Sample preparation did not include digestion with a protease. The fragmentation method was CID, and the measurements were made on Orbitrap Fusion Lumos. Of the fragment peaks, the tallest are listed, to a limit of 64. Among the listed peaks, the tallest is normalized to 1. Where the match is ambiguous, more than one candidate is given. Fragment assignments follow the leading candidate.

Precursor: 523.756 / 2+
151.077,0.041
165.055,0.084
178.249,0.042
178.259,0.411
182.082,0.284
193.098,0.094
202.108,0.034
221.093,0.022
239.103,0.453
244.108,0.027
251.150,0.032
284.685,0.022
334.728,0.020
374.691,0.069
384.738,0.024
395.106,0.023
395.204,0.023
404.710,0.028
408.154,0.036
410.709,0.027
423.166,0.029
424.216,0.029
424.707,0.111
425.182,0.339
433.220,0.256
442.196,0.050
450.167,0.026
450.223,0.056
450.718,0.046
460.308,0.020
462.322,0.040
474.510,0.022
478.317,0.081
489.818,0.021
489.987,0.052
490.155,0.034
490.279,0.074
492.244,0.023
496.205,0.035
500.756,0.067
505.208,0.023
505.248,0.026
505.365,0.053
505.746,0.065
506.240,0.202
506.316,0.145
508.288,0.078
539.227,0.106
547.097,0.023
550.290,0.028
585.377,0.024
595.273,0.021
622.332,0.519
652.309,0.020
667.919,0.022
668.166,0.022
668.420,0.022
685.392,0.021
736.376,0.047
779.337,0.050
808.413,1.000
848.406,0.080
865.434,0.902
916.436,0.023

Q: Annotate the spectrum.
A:
* 182.082 = y1
* 239.103 = y2
* 425.182 = y3
* 539.227 = y4
* 652.309 = y5
* 251.150 = b2
* 395.204 = b4
* 508.288 = b5
* 622.332 = b6
* 808.413 = b7
* 404.710 = b7++
* 865.434 = b8
* 433.220 = b8++
* 221.093 = y2-H2O
* 779.337 = y7-NH3
* 490.279 = b5-H2O
* 848.406 = b8-NH3
* 424.216 = b8-H2O++
* 424.707 = b8-NH3++
* 244.108 = int WG

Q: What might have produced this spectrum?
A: HIGSLNWGY (0.99)

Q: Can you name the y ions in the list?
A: y1, y2, y3, y4 and y5.

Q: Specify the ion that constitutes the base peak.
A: At m/z 808.413: b7, corresponding to the first 7 residues (HIGSLNW), charge 1+.

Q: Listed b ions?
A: b2, b4, b5, b6, b7 and b8.

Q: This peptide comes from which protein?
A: Thioredoxin reductase 1, cytoplasmic (TXNRD1, Q16881), residues 258 to 266.